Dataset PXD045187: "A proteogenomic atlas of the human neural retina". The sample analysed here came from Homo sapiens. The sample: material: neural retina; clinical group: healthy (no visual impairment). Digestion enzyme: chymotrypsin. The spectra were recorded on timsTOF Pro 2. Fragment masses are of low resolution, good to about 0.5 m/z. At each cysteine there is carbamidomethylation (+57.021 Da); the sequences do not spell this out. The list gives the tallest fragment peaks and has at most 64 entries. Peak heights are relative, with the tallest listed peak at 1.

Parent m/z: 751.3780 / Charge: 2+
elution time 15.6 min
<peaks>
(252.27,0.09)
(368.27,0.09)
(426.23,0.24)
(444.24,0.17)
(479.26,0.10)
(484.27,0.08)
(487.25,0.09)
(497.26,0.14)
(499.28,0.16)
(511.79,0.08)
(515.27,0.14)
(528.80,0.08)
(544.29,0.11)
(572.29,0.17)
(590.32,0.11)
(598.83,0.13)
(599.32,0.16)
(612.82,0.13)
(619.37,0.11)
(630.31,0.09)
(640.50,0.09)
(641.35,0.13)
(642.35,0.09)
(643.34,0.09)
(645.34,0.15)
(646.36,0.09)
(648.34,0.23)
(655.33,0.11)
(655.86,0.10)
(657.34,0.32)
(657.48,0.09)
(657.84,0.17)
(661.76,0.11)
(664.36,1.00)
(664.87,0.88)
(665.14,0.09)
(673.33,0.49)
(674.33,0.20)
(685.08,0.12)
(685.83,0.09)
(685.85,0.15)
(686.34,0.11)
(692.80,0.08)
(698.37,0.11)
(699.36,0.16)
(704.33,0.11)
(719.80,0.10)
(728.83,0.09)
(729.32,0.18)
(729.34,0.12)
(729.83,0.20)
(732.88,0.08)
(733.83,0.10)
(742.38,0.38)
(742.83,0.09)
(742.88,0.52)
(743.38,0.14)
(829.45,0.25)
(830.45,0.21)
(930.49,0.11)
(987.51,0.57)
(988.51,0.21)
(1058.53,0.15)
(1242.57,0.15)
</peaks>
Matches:
* SSPTAAGTPNKETAGL | 0.99
PTMs: none | Formula: C62H104N18O25 | Theoretical neutral mass: 1500.7420 Da | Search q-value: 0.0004 | Source protein: Caldesmon (CALD1, Q05682) | Protein's organism: Homo sapiens | Order not shown by the fragments: P3-A5, P9-T13, G15-L16
Ion assignments: 426.23 = b5-H2O, 444.24 = b5, 487.25 = a6, 497.26 = b6-H2O, 515.27 = b6, 544.29 = a7, 572.29 = b7, 645.34 = a8, 655.33 = b8-H2O, 657.34 = b14++, 664.36 = y14++, 673.33 = b8, 674.33 = b8 isotope, 742.38 = prec-H2O++, 829.45 = y8, 930.49 = y9, 987.51 = y10, 988.51 = y10 isotope, 1058.53 = y11, 1242.57 = b13